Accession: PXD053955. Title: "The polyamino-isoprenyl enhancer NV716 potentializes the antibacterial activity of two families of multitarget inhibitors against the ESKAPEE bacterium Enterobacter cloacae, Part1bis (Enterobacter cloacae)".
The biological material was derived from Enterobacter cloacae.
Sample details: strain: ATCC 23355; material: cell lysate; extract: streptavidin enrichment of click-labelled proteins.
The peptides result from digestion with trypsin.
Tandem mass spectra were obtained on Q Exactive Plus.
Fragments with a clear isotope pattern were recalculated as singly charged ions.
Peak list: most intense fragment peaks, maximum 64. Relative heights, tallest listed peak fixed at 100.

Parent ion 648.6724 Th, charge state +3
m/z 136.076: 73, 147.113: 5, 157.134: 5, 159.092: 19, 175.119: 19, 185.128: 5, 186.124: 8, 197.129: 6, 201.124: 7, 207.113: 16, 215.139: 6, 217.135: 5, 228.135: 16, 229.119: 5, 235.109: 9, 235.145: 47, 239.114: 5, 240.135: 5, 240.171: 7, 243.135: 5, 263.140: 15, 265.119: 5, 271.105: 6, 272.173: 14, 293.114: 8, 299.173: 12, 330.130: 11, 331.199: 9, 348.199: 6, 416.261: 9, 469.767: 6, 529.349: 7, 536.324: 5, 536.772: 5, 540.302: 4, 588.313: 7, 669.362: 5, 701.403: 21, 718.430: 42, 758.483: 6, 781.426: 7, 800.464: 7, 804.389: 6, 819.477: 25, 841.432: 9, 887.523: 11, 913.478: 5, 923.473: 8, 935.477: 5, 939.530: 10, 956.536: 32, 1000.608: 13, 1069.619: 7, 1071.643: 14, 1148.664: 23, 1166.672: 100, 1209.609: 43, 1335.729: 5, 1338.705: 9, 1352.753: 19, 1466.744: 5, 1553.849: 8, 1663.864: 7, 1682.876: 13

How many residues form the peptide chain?
16 residues.

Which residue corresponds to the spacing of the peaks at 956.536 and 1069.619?
The residue mass of leucine or isoleucine (L/I) is 113.084, which matches the gap of 113.083.

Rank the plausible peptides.
VYEEAWPLHTPFVISR (confidence 0.99)

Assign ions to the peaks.
- imm Y, 136.076
- imm W, 159.092
- y1, 175.119
- int IS, 201.124
- a2, 235.145
- int HT, 239.114
- b2, 263.140
- int YE-CO, 265.119
- int YE, 293.114
- int EEA, 330.130
- y8-H2O++, 469.767
- y6-NH3, 701.403
- y6, 718.430
- y7, 819.477
- y8, 956.536
- y9, 1069.619
- y10-H2O, 1148.664
- y10, 1166.672
- y11-NH3, 1335.729
- y11, 1352.753
- y14-H2O, 1663.864
- b14, 1682.876

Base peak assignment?
m/z 1166.672 corresponds to y10, i.e. the last 10 residues (PLHTPFVISR), charge 1+.

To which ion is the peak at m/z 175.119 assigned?
The signal at m/z 175.119 is annotated y1: the last residue (R), charge 1+.

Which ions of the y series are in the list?
y1, y6, y7, y8, y9, y10 and y11.

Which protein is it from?
Dipeptide epimerase (EGK68_22010, A0A3R8ZAX1), residues 6 to 21; number of other genes with the same peptide: 6.